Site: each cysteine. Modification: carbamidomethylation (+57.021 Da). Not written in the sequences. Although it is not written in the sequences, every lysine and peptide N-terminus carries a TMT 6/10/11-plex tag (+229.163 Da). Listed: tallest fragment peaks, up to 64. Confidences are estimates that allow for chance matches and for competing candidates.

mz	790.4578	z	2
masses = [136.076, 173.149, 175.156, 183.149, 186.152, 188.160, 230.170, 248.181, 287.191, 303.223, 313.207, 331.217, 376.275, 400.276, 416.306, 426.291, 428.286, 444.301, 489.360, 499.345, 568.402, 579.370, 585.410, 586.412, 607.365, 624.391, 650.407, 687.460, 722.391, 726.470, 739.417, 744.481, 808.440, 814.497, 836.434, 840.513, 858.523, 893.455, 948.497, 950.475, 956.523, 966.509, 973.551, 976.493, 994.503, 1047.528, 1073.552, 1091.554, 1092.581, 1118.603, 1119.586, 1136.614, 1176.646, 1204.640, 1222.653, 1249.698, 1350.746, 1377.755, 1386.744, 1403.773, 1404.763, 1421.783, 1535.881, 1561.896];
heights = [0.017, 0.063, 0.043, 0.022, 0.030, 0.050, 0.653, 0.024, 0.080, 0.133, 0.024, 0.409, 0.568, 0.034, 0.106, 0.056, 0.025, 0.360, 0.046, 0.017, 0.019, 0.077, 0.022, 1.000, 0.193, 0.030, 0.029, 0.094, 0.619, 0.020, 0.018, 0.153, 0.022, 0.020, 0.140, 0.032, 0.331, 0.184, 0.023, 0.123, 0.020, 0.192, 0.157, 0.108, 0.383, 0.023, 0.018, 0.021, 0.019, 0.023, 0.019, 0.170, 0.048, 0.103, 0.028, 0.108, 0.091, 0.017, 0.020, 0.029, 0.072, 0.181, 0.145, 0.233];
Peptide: TLYDNGTPIK
Certainty: near certain, 99%
PTMs: only the fixed ones
Elemental formula: C66[13C]8H120N14[15N]2O21
Backbone bonds with an ion: 9 of 9
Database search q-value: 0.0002
Order not shown by the fragments: none
Peaks accounted for: 376.275 [y1]; 489.360 [y2]; 586.412 [y3]; 687.460 [y4]; 744.481 [y5]; 858.523 [y6]; 973.551 [y7]; 1136.614 [y8]; 1249.698 [y9]; 331.217 [b1]; 444.301 [b2]; 607.365 [b3]; 722.391 [b4]; 836.434 [b5]; 893.455 [b6]; 994.503 [b7]; 1091.554 [b8]; 1204.640 [b9]; 568.402 [y3-H2O]; 726.470 [y5-H2O]; 840.513 [y6-H2O]; 956.523 [y7-NH3]; 1118.603 [y8-H2O]; 1119.586 [y8-NH3]; 426.291 [b2-H2O]; 976.493 [b7-H2O]; 1073.552 [b8-H2O]; 303.223 [a1]; 416.306 [a2]; 579.370 [a3]; 808.440 [a5]; 966.509 [a7]; 1176.646 [a9]; 136.076 [imm Y]; 230.170 [whole tag]

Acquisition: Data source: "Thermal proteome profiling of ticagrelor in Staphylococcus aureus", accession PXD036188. This sample is of Staphylococcus aureus origin. Sample details: tmt mix: ticagrelor doses and temperatures (2D thermal proteome profiling). Cleaved with trypsin. Measurements were performed with Q Exactive as the instrument.